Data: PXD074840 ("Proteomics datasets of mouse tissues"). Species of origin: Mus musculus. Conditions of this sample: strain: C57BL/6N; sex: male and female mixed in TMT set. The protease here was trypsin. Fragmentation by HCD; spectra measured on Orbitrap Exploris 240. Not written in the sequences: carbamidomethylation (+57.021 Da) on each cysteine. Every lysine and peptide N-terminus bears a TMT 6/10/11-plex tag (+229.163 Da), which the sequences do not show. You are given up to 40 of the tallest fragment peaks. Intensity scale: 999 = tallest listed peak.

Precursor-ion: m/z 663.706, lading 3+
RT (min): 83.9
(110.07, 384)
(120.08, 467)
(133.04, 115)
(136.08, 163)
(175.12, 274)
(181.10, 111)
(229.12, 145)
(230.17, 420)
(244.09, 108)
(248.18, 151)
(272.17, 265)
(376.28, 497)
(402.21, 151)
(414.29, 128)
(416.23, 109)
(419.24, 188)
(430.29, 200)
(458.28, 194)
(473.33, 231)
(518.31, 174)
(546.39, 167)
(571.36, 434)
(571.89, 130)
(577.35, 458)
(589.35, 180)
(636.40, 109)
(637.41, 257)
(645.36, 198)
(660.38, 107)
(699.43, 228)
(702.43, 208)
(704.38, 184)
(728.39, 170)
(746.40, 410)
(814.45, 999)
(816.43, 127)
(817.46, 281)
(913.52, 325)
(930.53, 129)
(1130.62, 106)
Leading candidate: WTQTLAELDLAVPFR
ID confidence: confident, 99%
PTMs: only the fixed ones; Calculated mass: 1988.0934 Da; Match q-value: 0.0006; From protein: Nuclear migration protein nudC (Nudc, O35685); Species: Mus musculus; Observed mass: 1988.096 Da; Residues the ladder does not order: W1-Q3, E7-L8, P13-F14
Peak annotations: 120.08: Imm-F; 230.17: cleaved tag; 746.40: b4; 913.52: y8-NH3; 817.46: y7; 175.12: y1; 702.43: y6; 645.36: b3; 419.24: y3; 589.35: y5; 518.31: y4; 728.39: b4-H2O; 402.21: y3-NH3; 930.53: b6; 1130.62: y10